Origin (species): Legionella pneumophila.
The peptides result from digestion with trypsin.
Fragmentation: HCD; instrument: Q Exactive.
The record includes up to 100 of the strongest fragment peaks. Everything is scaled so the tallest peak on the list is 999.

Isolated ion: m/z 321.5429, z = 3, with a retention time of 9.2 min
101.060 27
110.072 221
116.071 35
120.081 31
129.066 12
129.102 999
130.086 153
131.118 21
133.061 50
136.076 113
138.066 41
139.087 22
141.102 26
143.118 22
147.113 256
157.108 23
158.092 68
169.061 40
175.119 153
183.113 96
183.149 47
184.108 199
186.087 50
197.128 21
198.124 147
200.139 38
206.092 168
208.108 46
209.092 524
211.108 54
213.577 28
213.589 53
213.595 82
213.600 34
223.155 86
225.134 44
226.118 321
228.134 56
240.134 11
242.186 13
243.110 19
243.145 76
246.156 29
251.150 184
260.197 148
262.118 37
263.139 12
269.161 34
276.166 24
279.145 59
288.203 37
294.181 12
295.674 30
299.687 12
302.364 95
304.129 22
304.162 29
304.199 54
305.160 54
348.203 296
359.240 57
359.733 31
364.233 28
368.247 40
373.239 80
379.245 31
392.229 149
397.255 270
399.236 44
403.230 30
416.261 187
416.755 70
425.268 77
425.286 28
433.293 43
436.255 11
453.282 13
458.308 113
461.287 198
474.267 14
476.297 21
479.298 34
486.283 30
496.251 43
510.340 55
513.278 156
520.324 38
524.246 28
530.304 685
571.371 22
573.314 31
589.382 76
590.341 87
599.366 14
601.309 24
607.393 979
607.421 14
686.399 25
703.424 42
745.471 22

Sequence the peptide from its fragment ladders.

The neutral mass is 961.607 Da for the 3+ precursor at m/z 321.5429.

In the y series, reading runs from the C-terminus and begins at water plus a proton (19.018):
y1 147.113: +128.095 = K
y2 260.197: +113.084 = L/I
y3 397.255: +137.058 = H
y4 510.340: +113.085 = L/I
y5 607.393: +97.053 = P
The whole peptide (MH+) lies 355.22 above the last y ion, matching a gap, not read here

Take a proton (1.007) as the start and read the b series from the N-terminus:
b2 228.134: +227.127 = a gap consistent with A + R, or L/I + N, or Q + V
b4 453.282: +225.148 = a gap consistent with K + P
b6 703.424: +250.142 = a gap consistent with H + L/I
Last b ion to MH+ minus water: 241.18 = a gap consistent with K + L/I

b 228.134 plus y 607.393 differs from the neutral mass plus two protons by 128.09 = K

Result: [227.127]KPLHLK, incomplete where a mass is shown. L is written for L/I.

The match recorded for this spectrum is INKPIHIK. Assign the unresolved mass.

227.127 = IN (calculated 227.127)
Whole peptide: calculated 961.607 Da, measured 961.607.

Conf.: near certain, 99%
Assignments: 110.072: Imm-H, 129.102: y1-H2O, 130.086: y1-NH3, 147.113: y1, 200.139: a2, 211.108: b2-NH3, 228.134: b2, 242.186: y2-H2O, 260.197: y2, 304.199: y5 2+, 348.203: internal-PIH, 359.733: y6-NH3 2+, 364.233: internal-IHI, 368.247: y6 2+, 379.245: y3-H2O, 397.255: y3, 416.755: y7-NH3 2+, 425.268: y7 2+, 425.286: a4, 436.255: b4-NH3, 453.282: b4, 461.287: internal-PIHI, 476.297: internal-KPIH, 510.340: y4, 607.393: y5, 686.399: b6-NH3, 703.424: b6